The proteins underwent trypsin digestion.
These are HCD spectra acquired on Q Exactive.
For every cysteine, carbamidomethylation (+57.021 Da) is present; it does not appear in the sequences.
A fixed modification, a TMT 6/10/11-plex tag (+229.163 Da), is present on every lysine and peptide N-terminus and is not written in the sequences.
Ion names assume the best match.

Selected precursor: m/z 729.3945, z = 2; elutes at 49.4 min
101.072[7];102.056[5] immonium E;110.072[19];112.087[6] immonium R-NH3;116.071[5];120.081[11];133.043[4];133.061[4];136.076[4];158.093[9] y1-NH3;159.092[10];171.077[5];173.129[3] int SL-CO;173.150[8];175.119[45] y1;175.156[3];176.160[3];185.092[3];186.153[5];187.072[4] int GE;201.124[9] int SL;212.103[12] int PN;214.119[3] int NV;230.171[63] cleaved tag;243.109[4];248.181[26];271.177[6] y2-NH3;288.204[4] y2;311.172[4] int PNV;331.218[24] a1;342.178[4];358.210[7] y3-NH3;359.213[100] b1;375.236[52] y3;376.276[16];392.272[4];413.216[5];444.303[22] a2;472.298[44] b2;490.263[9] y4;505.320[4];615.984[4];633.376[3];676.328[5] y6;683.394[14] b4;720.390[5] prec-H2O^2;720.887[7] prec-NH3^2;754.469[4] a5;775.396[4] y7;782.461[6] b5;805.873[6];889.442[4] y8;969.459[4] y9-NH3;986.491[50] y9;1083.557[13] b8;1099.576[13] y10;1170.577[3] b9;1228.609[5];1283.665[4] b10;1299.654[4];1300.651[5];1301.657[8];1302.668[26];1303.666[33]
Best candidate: EIPNVGEDSLR
ID confidence: 99%
Modified residues: only the fixed ones; Calculated monoisotopic mass: 1456.7725 Da; Mass error: +1.4 ppm; Neutral mass: 1456.774 Da